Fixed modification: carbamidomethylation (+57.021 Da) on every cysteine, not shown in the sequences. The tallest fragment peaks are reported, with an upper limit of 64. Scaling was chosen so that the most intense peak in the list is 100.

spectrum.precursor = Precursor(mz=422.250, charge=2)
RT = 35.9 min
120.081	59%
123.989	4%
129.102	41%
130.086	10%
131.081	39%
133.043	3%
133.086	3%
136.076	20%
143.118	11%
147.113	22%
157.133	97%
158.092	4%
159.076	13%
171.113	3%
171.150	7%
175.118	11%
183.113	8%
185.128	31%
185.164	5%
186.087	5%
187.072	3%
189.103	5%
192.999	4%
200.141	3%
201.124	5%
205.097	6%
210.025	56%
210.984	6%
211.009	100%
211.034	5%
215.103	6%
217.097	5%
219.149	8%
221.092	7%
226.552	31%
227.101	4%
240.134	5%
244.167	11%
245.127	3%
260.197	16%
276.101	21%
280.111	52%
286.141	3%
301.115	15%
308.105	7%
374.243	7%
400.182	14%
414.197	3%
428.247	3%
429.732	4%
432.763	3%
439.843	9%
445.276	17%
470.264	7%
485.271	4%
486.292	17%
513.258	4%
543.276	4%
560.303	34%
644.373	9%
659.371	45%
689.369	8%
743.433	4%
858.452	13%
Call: ALVDANIK (0.99)
Modifications: none | Molecular formula: C37H66N10O12 | Backbone bonds with an ion: 6 of 7 | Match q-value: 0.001 | Taxon: Fervidobacterium changbaicum | Neutral mass: 842.485 Da | Termini: one end was not made by the enzyme | Order taken from the database: A1-L2
What each peak is:
* 157.133 = a2
* 659.371 = y6
* 129.102 = y1-H2O
* 560.303 = y5
* 185.128 = b2
* 147.113 = y1
* 445.276 = y4
* 260.197 = y2
* 301.115 = internal-DAN
* 400.182 = internal-VDAN
* 130.086 = y1-NH3
* 470.264 = b5
* 374.243 = y3
* 543.276 = y5-NH3
* 414.197 = internal-DANI
* 428.247 = y4-NH3
* 286.141 = internal-VDA

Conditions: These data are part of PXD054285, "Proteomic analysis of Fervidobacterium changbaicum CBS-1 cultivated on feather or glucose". The sample material stems from Fervidobacterium changbaicum. The sample: strain: CBS-1; genome: CP026721. Digestion enzyme: trypsin. For these measurements the instrument was Orbitrap Exploris 480.